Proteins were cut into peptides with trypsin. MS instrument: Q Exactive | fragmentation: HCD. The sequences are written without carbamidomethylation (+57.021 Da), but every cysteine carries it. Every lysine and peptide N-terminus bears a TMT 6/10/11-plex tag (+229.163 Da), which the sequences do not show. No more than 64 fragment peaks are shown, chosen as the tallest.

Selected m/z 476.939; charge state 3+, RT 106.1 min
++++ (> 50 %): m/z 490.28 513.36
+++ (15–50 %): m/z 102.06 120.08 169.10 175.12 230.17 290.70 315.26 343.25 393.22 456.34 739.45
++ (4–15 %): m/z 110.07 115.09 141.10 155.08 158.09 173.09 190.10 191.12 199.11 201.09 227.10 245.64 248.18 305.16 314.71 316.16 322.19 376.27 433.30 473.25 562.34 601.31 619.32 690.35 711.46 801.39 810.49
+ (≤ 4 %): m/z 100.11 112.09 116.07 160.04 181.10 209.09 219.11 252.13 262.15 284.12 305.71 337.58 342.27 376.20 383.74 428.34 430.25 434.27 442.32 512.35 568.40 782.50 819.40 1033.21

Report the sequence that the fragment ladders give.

The precursor's neutral mass is 1427.795 Da, given m/z 476.939 and charge 3+.

In the y series, reading runs from the C-terminus and begins at water plus a proton (19.018):
y1 175.12: +156.10 = R
y2 322.19: +147.07 = F
y3 393.22: +71.03 = A
y4 490.28: +97.06 = P
y5 619.32: +129.04 = E
y6 690.35: +71.03 = A
y7 819.40: +129.05 = E
Whole peptide (MH+) minus the last y ion: 609.40 = an unresolved gap

b ions, from the N-terminus, starting at a proton (1.007):
b1 343.25: +342.24 = L/I with the terminal +229.16
b2 456.34: +113.09 = L/I
b3 513.36: +57.02 = G
b5 739.45: +226.09 = a gap (could be E + P, in either order)
b6 810.49: +71.04 = A

From b 513.36, y 819.40 and the neutral mass: 97.05 = P

The peptide comes out as ILGPEAEPAFR, calculated mass 1427.798 Da. The ladders do not distinguish L from I.

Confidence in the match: very strong, 99%
Explained peaks:
y(1): 175.12
y(2): 322.19
y(3): 393.22
y(4): 490.28
y(4) 2+: 245.64
y(5): 619.32
y(6): 690.35
y(7): 819.40
b(1): 343.25
b(2): 456.34
b(3): 513.36
b(5): 739.45
b(6): 810.49
y(1)-NH3: 158.09
y(2)-NH3: 305.16
y(3)-NH3: 376.20
y(4)-NH3: 473.25
y(5)-H2O: 601.31
y(7)-H2O: 801.39
a(1): 315.26
a(2): 428.34
a(5): 711.46
a(6): 782.50
int. PA-CO: 141.10
int. GP: 155.08
int. PA: 169.10
int. EA-CO: 173.09
int. AF-CO: 191.12
int. PE-CO: 199.11
int. EA: 201.09
int. PE-H2O: 209.09
int. AF: 219.11
int. PE: 227.10
int. GPE: 284.12
int. PAF: 316.16
immonium E: 102.06
immonium R-NH3: 112.09
immonium F: 120.08
whole tag: 230.17